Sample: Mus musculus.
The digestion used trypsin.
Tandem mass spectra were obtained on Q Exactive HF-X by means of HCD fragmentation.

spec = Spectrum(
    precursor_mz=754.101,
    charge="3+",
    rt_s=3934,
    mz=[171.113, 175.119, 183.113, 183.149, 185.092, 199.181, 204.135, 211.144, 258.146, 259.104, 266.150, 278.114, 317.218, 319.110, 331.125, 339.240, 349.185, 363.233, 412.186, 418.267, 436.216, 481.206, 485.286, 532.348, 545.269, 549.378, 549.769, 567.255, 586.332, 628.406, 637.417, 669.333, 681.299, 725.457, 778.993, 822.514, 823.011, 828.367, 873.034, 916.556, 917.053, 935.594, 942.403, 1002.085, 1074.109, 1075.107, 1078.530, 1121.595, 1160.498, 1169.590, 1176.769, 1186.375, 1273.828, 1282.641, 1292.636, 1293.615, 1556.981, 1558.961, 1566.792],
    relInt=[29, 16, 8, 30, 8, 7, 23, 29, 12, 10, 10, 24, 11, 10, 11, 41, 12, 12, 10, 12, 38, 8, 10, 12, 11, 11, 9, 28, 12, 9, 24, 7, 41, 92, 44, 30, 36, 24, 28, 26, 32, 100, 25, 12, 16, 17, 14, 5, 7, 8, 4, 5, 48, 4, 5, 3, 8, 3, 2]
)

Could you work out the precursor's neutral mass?
Neutral mass = 3 × (m/z − 1.00728) = 2259.281 Da.

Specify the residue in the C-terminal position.
K, that is, lysine.

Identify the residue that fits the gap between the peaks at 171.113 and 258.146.
The difference is 87.033, which corresponds to serine (S), residue mass 87.032.

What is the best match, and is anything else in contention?
1. IGSGNSTSPSVPLKPLPPLTLGK (99%)

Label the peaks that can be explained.
  171.113 b2
  183.149 int PL-28
  185.092 int SP
  204.135 y2
  211.144 int PL
  258.146 b3
  259.104 int SGN
  317.218 y3
  339.240 int PLK
  363.233 y7^2
  412.186 b5-17
  418.267 y4
  532.348 y10^2
  549.378 int PLKPL
  628.406 y6
  637.417 y12^2
  725.457 y7
  778.993 y15^2
  822.514 y16^2
  823.011 y16^2 isotope
  873.034 y17^2
  916.556 y18^2
  917.053 y18^2 isotope
  935.594 y9
  1002.085 y20^2
  1074.109 y22^2
  1176.769 y11
  1273.828 y12
  1556.981 y15

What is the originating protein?
Integrator complex subunit 12 (Ints12, Q9D168), residues 347 to 369.

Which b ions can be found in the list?
b2 and b3.

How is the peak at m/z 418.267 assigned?
m/z 418.267 is due to y4, that is, the last 4 residues (TLGK), charge 1+.